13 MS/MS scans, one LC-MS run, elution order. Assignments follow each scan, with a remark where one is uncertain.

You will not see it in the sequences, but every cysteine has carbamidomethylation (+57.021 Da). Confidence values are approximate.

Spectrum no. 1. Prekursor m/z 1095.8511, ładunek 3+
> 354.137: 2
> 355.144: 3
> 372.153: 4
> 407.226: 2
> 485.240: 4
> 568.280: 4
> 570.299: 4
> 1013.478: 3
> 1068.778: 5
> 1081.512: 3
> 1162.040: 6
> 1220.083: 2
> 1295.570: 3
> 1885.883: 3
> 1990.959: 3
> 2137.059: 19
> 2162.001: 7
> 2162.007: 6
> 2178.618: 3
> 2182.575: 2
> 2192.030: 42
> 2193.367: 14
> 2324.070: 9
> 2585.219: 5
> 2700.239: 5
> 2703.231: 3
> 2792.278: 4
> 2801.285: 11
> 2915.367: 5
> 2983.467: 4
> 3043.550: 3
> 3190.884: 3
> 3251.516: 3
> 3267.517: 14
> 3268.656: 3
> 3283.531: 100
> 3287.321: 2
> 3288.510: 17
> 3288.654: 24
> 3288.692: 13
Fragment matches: 2801.285 -> y23, 2162.001 -> y18, 2700.239 -> y22, 2585.219 -> y21, 485.240 -> b4, 372.153 -> b3, 568.280 -> b5-H2O, 570.299 -> y4, 1081.512 -> y18(2+), 1295.570 -> y10, 1990.959 -> b17, 354.137 -> b3-H2O, 407.226 -> y3
Best candidate: ENQITDFIYATHPFDVVGWDGYFYPYK 90%
Modifications: none
Chemical formula: C159H209N33O44
Matched intensity: 15%
Protein: Homogentisate 1,2-dioxygenase (D1632_15070, A0A3M7L9I7)
Species: Chryseobacterium nematophagum

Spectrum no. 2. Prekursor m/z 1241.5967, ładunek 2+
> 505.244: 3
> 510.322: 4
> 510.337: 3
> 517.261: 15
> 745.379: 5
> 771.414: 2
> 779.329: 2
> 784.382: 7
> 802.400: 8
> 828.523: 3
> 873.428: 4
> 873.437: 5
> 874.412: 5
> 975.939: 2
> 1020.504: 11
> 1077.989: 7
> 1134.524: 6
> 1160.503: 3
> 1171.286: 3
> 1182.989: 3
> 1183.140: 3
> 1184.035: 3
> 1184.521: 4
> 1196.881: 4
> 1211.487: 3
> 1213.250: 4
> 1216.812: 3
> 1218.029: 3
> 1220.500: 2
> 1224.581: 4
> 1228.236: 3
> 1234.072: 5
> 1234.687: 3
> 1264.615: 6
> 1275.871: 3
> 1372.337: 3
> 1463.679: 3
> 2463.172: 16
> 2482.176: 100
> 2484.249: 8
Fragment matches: 2482.176 -> precursor, 517.261 -> y5, 1020.504 -> y10, 802.400 -> y8, 784.382 -> y8-H2O, 1077.989 -> y20(2+), 1264.615 -> y12, 1134.524 -> y21(2+), 745.379 -> y7, 510.322 -> b5-H2O, 873.428 -> y9, 771.414 -> b7
Best candidate: TILSINESDNMMIFAGDLPEGSK 90%
Modifications: none
Chemical formula: C106H172N26O38S2
Matched intensity: 61%
Protein: Histidine kinase (D1632_08240, A0A3M7LBM3)
Species: Chryseobacterium nematophagum

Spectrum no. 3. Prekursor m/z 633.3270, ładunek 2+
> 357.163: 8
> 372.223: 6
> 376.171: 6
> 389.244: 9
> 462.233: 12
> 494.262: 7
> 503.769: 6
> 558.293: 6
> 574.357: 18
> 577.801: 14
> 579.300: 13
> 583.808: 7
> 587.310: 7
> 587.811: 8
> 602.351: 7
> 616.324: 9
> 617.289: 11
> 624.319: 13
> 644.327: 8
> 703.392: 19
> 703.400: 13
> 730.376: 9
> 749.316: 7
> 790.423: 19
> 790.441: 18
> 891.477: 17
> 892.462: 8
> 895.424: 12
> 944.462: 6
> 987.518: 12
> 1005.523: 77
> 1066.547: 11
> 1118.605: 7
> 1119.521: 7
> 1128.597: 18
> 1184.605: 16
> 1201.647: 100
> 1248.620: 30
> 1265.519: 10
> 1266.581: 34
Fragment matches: 1005.523 -> y9, 790.423 -> y7, 574.357 -> y5, 891.477 -> y8, 624.319 -> precursor-H2O(2+), 703.400 -> y6, 987.518 -> y9-H2O, 389.244 -> y3, 357.163 -> b3-H2O, 749.316 -> b7, 494.262 -> y9-H2O(2+), 1118.605 -> y10
Best candidate: M[Oxidation]INTSEGKIEK 99%
Modifications: oxidation on M1
Chemical formula: C52H92N14O20S
Matched intensity: 33%

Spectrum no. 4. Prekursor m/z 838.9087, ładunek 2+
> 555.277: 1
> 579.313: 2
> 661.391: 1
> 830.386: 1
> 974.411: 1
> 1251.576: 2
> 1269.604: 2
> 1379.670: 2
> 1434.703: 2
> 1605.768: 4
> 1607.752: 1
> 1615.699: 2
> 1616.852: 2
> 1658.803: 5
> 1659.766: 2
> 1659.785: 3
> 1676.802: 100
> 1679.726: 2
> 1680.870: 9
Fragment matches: 1676.802 -> precursor, 1605.768 -> y14, 1379.670 -> y12, 1251.576 -> y11, 579.313 -> y5, 555.277 -> b5, 830.386 -> precursor-NH3(2+)
Best candidate: APEKEDAEIDVEGFK 90%
Modifications: none
Chemical formula: C73H113N17O28
Matched intensity: 78%

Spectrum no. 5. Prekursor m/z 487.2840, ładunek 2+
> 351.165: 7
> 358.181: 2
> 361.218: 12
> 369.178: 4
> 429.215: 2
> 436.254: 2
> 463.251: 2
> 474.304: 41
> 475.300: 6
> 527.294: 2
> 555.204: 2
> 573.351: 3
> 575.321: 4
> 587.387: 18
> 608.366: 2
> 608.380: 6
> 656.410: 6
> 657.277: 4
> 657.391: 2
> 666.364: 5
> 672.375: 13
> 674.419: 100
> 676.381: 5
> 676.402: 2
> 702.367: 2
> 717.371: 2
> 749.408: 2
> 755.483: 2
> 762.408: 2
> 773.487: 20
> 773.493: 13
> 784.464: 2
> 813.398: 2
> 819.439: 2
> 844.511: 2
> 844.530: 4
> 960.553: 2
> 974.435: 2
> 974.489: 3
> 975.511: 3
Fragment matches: 674.419 -> y6, 474.304 -> y4, 773.487 -> y7, 587.387 -> y5, 361.218 -> y3, 656.410 -> y6-H2O, 369.178 -> b4-H2O, 844.530 -> y8, 657.391 -> y6-NH3, 755.483 -> y7-H2O
Best candidate: EAVSIISVR 90%
Modifications: none
Chemical formula: C42H76N12O14
Matched intensity: 66%

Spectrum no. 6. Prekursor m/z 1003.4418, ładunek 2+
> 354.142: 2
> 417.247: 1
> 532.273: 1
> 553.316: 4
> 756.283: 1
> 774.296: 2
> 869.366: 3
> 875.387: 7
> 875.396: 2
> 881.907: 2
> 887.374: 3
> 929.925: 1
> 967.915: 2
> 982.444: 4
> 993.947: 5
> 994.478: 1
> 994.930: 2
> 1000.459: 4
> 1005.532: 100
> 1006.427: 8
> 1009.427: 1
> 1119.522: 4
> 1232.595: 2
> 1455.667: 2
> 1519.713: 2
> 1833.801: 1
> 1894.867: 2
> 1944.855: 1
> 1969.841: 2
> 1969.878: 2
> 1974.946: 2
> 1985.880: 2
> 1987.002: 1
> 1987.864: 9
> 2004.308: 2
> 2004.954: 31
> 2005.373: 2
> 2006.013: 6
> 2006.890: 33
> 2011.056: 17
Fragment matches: 1006.427 -> y8, 875.387 -> y7, 982.444 -> b9-H2O, 1000.459 -> b9, 1119.522 -> y9, 887.374 -> b8, 869.366 -> b8-H2O, 994.930 -> precursor-NH3(2+), 774.296 -> b7, 1232.595 -> y10, 354.142 -> b3-H2O, 881.907 -> y15(2+), 756.283 -> b7-H2O, 417.247 -> y3, 532.273 -> y4, 929.925 -> y16-H2O(2+)
Best candidate: ENQESGELIMDNNDLER 90%
Modifications: none
Chemical formula: C79H128N24O35S
Matched intensity: 17%
Protein: Large ribosomal subunit assembly factor BipA (typA, A0A3M7TIZ1)
Species: Chryseobacterium nematophagum

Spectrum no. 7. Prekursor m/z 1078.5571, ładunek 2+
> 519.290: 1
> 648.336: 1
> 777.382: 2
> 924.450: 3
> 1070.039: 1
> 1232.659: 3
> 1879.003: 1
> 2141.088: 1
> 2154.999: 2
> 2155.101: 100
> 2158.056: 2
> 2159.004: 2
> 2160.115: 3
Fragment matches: 924.450 -> b7, 1232.659 -> y11, 777.382 -> b6, 1879.003 -> y16, 648.336 -> b5, 1070.039 -> precursor-NH3(2+), 519.290 -> b4
Best candidate: NYKIEEFPTLNQFGNTLK 90%
Modifications: none
Chemical formula: C99H150N24O30
Matched intensity: 10%
Protein: GLPGLI family protein (D1632_02695, A0A3M7LFR4)
Species: Chryseobacterium nematophagum

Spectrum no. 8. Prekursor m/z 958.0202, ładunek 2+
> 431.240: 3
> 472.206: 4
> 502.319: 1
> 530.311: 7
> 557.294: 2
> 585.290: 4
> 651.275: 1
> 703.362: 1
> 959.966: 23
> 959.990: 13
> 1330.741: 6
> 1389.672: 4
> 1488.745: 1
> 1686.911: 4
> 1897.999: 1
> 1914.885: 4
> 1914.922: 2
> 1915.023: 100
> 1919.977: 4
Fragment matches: 1915.023 -> precursor, 1330.741 -> y12, 1686.911 -> y15, 472.206 -> b4, 585.290 -> b5, 557.294 -> a5
Best candidate: IDENIPKDINIVFGEAK 60%

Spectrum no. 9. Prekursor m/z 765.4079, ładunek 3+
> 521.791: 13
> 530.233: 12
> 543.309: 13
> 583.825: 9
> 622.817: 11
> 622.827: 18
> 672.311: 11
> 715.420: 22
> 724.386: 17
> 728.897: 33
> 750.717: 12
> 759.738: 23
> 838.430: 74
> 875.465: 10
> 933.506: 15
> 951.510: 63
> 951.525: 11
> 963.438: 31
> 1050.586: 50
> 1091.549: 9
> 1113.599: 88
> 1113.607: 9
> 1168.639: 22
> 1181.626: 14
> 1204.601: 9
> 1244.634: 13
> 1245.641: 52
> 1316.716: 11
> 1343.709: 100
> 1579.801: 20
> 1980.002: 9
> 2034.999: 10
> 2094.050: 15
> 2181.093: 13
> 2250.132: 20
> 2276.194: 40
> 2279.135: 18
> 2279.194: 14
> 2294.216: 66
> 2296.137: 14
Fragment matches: 1343.709 -> b12, 1113.599 -> b10, 838.430 -> y7, 2294.216 -> precursor, 951.510 -> y8, 1050.586 -> y9, 728.897 -> b13(2+), 759.738 -> precursor-NH3(3+), 715.420 -> b6, 1579.801 -> y14, 622.827 -> b11(2+), 724.386 -> y6, 933.506 -> y8-H2O, 1181.626 -> y10, 1244.634 -> b11, 521.791 -> b9(2+), 2034.999 -> b18
Best candidate: KDKVIMPTEAMVLNTFESIK 90%
Modifications: none
Chemical formula: C102H172N24O31S2
Matched intensity: 63%
Protein: Insulinase family protein (D1632_06190, A0A3M7L9I9)
Species: Chryseobacterium nematophagum

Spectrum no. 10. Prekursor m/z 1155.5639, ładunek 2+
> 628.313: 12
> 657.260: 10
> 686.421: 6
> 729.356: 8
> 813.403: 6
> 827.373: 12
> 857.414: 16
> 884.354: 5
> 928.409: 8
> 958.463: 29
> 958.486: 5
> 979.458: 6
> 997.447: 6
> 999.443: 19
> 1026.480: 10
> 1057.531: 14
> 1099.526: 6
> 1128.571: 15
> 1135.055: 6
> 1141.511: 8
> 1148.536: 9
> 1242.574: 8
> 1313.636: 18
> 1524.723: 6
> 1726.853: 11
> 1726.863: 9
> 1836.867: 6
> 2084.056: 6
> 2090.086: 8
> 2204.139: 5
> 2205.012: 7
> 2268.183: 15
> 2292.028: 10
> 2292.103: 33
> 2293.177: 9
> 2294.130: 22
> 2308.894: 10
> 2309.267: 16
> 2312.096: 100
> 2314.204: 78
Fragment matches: 958.463 -> y10, 857.414 -> y9, 1128.571 -> y12, 1057.531 -> y11, 628.313 -> y6, 729.356 -> y7, 979.458 -> b9-NH3, 1836.867 -> b19-NH3
Best candidate: GSIFYNNSLWAVTGATGGGYFK 90%
Modifications: none
Chemical formula: C108H152N26O31
Matched intensity: 18%

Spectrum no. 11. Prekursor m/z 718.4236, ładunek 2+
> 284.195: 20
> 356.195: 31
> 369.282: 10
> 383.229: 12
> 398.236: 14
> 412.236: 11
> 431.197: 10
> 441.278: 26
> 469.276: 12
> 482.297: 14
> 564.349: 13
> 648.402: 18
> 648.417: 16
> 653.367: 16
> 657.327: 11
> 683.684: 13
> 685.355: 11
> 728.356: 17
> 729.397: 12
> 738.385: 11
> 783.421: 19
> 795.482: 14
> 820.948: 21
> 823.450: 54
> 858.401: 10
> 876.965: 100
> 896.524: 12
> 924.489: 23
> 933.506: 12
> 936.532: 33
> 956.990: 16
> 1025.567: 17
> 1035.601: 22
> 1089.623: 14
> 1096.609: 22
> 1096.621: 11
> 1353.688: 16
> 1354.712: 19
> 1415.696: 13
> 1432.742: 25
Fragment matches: 823.450 -> y7, 936.532 -> y8, 1035.601 -> y9, 482.297 -> b5-H2O, 383.229 -> b4-H2O
Best candidate: SITVVIPYFGLAR 90%
Modifications: none
Chemical formula: C69H110N16O17
Matched intensity: 18%
Protein: ribose-phosphate diphosphokinase (D1631_02560, A0A3M7TBM9)
Species: Chryseobacterium nematophagum
Further peaks fit a co-eluting peptide: LIGIGGAITDAAAETFYKLPK, 3+, precursor 717.07. Ions: 284.195 -> b3, 896.524 -> y7, 1025.567 -> y8, 1096.609 -> y9, 1354.712 -> b15

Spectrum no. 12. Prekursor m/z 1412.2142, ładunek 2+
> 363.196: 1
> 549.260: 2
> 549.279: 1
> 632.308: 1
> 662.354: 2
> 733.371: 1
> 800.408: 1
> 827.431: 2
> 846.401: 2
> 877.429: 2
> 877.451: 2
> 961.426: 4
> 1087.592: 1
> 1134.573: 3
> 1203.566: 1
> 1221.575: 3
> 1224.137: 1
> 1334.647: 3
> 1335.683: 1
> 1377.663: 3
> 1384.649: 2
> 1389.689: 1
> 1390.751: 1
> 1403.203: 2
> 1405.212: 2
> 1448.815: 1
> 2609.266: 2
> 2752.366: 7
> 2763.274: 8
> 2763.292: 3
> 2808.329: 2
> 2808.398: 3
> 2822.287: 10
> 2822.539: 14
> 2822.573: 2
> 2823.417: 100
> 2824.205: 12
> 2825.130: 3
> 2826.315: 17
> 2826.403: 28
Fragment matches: 2823.417 -> precursor, 961.426 -> b8, 1134.573 -> y12, 1221.575 -> b10, 1334.647 -> b11, 549.260 -> y5, 1403.203 -> precursor-H2O(2+), 2609.266 -> y26, 877.429 -> y9, 846.401 -> b7, 662.354 -> y6, 733.371 -> y7, 1203.566 -> b10-H2O, 363.196 -> y3
Best candidate: ITTTNEWDFIIIGGGASGLGSALDATSR 90%
Modifications: none
Chemical formula: C123H195N33O43
Matched intensity: 50%
Protein: Glycerol-3-phosphate dehydrogenase/oxidase (D1632_03920, A0A3M7LF01)
Species: Chryseobacterium nematophagum

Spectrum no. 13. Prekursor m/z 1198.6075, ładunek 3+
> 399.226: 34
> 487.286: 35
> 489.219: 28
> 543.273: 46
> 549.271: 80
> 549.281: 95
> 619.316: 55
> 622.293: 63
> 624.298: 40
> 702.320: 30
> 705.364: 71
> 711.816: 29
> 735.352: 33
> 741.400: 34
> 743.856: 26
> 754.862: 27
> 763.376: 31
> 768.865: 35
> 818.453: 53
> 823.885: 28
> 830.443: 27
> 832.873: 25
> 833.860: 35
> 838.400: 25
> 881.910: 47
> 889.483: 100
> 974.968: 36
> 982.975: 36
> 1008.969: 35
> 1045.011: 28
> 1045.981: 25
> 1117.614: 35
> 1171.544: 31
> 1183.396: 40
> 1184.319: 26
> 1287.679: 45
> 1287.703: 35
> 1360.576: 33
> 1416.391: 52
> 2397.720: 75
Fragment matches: 889.483 -> y9, 549.281 -> y5, 705.364 -> y7, 619.316 -> b6, 818.453 -> y8, 1117.614 -> y11, 1287.703 -> y13, 399.226 -> LGLD internal
Best candidate: GTVM[Oxidation]TLGDNSVDNTIEVISSGSLGLDIALGVGGYPR 60%

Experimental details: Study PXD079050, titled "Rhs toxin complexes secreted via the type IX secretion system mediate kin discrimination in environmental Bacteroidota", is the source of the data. The analysed material came from Chryseobacterium nematophagum. The sample: material: culture supernatant (secreted proteins); time: overnight culture; extract: TCA precipitation. enzyme=trypsin. Spectrometer: timsTOF HT.